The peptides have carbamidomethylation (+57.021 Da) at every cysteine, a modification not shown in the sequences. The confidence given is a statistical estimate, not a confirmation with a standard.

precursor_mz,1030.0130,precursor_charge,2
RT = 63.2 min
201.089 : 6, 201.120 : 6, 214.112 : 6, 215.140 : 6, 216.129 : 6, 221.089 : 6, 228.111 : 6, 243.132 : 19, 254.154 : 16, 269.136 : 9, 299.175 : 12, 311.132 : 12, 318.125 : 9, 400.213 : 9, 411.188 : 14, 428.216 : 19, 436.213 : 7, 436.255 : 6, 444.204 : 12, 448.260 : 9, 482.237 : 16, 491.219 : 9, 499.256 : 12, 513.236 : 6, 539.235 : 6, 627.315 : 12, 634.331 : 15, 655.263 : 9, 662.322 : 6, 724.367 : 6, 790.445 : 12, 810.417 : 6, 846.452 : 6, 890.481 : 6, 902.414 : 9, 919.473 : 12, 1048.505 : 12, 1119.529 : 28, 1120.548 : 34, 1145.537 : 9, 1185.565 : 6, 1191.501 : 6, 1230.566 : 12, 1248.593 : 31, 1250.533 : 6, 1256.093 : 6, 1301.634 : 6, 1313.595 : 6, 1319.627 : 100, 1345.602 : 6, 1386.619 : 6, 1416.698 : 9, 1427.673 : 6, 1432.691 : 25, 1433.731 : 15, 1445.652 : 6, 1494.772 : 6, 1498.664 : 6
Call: ANLEAQIAEAEERGEMAVK
Match probability: 99%
Close rivals: none found
PTMs: none | Chemical formula: C85H143N25O32S | Calculated mass: 2058.0052 Da | Precursor error: +3.0 ppm | Bond coverage: 11 of 18 | Neutral mass: 2058.011 Da | Residues whose order the peaks leave open: A1-L3, E12-R13, G14-E15, M16-K19
Assigned peaks:
* 448.260 = y(4)
* 634.331 = y(6)
* 919.473 = y(8)
* 1048.505 = y(9)
* 1119.529 = y(10)
* 1248.593 = y(11)
* 1319.627 = y(12)
* 1432.691 = y(13)
* 299.175 = b(3)
* 428.216 = b(4)
* 499.256 = b(5)
* 627.315 = b(6)
* 1230.566 = y(11)-H2O
* 1301.634 = y(12)-H2O
* 411.188 = b(4)-NH3
* 201.089 = internal EA

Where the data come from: The sample originates from Oncorhynchus mykiss. Rainbow trout were bath-exposed to Yersinia ruckeri biotype 1 (CSF007-82) or biotype 2 (A7959-11), or mock-exposed to sterile broth, and the posterior intestinal mucosa was sampled to profile proteome changes. Pools of three fish form three biological replicates per group; these runs are the information-dependent acquisition runs at 3 days post exposure. Experimental condition: material: posterior intestinal mucosa; treatment: Yersinia ruckeri biotype 2 (A7959-11) bath exposure; time: 3 days post exposure; extract: FASP tryptic digest. For digestion, trypsin was used. The mass spectrometer was TripleTOF 5600.